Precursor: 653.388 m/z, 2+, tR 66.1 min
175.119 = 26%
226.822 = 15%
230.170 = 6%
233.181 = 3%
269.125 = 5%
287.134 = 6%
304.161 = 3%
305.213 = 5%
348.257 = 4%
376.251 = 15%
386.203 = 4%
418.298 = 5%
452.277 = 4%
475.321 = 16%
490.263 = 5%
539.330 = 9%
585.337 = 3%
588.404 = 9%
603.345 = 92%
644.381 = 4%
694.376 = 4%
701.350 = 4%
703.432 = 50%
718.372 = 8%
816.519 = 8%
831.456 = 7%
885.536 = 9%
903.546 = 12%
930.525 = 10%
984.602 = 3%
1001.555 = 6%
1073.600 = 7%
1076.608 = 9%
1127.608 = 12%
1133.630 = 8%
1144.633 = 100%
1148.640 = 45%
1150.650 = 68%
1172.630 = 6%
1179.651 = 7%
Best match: [TMTpro]-AVLDISVER
ID confidence: 0.99
Lower-ranked matches: -
Modifications: a TMTpro tag on the N-terminus
Explained intensity: 49%
Bonds covered: 8 of 8
Observed mass: 1304.761 Da
Fragment matches:
175.119 y1+
287.134 y2-NH3+
304.161 y2+
305.213 cleaved tag
348.257 a1+
376.251 b1+
386.203 y3-NH3+
475.321 b2+
490.263 y4+
585.337 y5-H2O+
588.404 b3+
603.345 y5+
644.381 parent-H2O++
701.350 y6-NH3+
703.432 b4+
718.372 y6+
816.519 b5+
831.456 y7+
885.536 b6-H2O+
903.546 b6+
930.525 y8+
984.602 b7-H2O+

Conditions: enzyme=trypsin. MS/MS acquired on Orbitrap Fusion Lumos.